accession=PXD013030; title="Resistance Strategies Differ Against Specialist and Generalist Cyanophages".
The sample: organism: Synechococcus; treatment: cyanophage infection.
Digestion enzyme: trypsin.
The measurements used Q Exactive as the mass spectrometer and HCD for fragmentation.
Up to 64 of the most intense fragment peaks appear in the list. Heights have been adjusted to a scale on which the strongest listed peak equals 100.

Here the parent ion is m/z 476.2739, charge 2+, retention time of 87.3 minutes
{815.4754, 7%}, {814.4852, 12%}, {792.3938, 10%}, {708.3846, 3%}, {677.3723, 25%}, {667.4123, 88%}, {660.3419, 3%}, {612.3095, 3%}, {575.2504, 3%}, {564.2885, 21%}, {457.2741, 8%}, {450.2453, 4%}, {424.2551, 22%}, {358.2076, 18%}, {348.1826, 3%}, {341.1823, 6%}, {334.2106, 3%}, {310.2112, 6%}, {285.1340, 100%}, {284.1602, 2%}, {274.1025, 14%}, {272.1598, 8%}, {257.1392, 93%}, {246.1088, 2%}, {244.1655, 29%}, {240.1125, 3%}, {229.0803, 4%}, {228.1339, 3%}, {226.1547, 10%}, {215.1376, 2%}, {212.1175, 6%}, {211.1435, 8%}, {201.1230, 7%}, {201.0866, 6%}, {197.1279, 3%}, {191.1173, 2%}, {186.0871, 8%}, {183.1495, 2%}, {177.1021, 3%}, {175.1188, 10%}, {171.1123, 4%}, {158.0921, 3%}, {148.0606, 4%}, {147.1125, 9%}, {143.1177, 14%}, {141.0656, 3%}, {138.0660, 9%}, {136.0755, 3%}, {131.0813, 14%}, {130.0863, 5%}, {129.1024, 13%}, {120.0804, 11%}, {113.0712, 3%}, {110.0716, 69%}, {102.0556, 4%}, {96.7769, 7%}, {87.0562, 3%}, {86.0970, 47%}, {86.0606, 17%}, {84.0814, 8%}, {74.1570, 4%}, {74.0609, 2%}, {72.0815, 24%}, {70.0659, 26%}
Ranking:
#1 HFPLVNPK, 0.99
PTMs: none
Molecular formula: C46H70N12O10
Monoisotopic mass: 950.5338 Da
Error: -0.6 ppm
Explained intensity: 71%
Cleavages seen: 6 of 7
Residues the ladder does not order: P3-L4
Fragment ions:
| m/z | ion |
|---|---|
| 285.1340 | b2 |
| 257.1392 | a2 |
| 667.4123 | y6 |
| 110.0716 | immonium H |
| 86.0970 | immonium L/I |
| 244.1655 | y2 |
| 70.0659 | immonium P |
| 72.0815 | immonium V |
| 424.2551 | int(PLVN) |
| 358.2076 | y3 |
| 129.1024 | y1-H2O |
| 814.4852 | y7 |
| 120.0804 | immonium F |
| 226.1547 | y2-H2O |
| 147.1125 | y1 |
| 84.0814 | immonium K-NH3 |
| 211.1435 | int(PL) |
| 457.2741 | y4 |
| 341.1823 | y3-NH3 |
| 310.2112 | int(PLV) |
| 130.0863 | y1-NH3 |
| 708.3846 | b6 |
| 334.2106 | y6²⁺ |
| 87.0562 | immonium N |
| 183.1495 | int(PL-CO) |